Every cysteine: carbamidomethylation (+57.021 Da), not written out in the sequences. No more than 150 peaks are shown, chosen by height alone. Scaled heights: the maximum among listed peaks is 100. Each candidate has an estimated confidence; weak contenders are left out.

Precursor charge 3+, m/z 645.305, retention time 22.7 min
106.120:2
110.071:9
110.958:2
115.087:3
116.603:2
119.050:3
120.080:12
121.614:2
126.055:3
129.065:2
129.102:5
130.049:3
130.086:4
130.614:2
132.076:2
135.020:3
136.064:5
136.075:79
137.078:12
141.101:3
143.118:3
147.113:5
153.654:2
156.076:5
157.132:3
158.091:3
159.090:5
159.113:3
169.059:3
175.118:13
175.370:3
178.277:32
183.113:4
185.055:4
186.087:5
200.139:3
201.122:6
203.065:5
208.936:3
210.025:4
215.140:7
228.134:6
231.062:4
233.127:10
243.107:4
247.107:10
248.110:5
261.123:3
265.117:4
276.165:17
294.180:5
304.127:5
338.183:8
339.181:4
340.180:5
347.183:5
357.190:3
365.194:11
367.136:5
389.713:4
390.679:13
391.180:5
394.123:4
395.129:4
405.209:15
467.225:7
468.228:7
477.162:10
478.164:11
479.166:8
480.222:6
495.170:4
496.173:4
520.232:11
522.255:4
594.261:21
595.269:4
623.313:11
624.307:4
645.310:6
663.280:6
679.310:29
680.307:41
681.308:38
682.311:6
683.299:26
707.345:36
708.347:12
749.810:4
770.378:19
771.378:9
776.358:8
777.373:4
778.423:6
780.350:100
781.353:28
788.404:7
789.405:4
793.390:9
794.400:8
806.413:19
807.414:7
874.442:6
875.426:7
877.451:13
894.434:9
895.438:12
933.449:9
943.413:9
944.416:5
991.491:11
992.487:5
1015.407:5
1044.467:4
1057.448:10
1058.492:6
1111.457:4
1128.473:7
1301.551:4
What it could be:
- NLHGGDLVANYPYDETR: very strong, 99%
Formula: C84H124N24O29
Bond coverage: 13 of 16
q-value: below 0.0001
Organism: Homo sapiens
Termini: one end was not made by the enzyme
Identified fragments:
110.071	H immonium
136.075	Y immonium
137.078	Y immonium M+1
158.091	y1-NH3
175.118	y1
186.087	int. AN
200.139	a2
228.134	b2
233.127	int. YP-CO
261.123	int. YP
276.165	y2
347.183	b3-H2O
365.194	b3
367.136	int. HGGD
390.679	y6++
391.180	y6++ M+1
405.209	y3
520.232	y4
594.261	b6
595.269	b6 M+1
683.299	y5
707.345	b7
708.347	b7 M+1
776.358	y14-H2O++
778.423	a8
780.350	y6
781.353	y6 M+1
788.404	b8-H2O
789.405	b8-H2O M+1
806.413	b8
807.414	b8 M+1
877.451	b9
943.413	y7
944.416	y7 M+1
991.491	b10
992.487	b10 M+1
1057.448	y8
1111.457	y9-NH3

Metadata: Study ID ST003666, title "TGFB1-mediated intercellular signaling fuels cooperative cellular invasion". Sample species: Homo sapiens. Sample conditions: material: conditioned medium; strain: follower subpopulation. The digesting enzyme was trypsin. The mass spectrometer used was Thermo Orbitrap Fusion Lumos Tribrid, with HCD as the fragmentation method.